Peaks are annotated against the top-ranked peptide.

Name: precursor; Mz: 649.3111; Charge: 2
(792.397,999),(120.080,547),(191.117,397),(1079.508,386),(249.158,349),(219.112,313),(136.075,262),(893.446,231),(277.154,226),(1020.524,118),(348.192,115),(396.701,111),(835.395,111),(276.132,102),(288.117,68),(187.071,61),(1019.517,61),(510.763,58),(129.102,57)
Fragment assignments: 792.397 is y7, 396.701 is y7++, 893.446 is y8, 1079.508 is y10, 219.112 is b2, 276.132 is b3, 191.117 is a2, 187.071 is int. GE, 288.117 is int. GET, 120.080 is imm(F), 136.075 is imm(Y)
Top candidate: FAGETPGNVYSR
Chance of being right: 0.90
Mods: none | Theoretical neutral mass: 1296.6099 Da | Matched intensity: 76% | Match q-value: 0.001 | Precursor neutral mass: 1296.608 Da

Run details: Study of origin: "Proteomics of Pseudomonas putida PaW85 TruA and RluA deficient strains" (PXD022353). Species sampled: Pseudomonas putida KT2440. Sample details: strain: PaW85 (KT2440 isogenic); material: whole cells; genotype: rluA deletion; medium: M9 glucose + casamino acids; time: mid-log phase. The enzyme used for digestion was trypsin. Spectra were acquired on LTQ Orbitrap XL.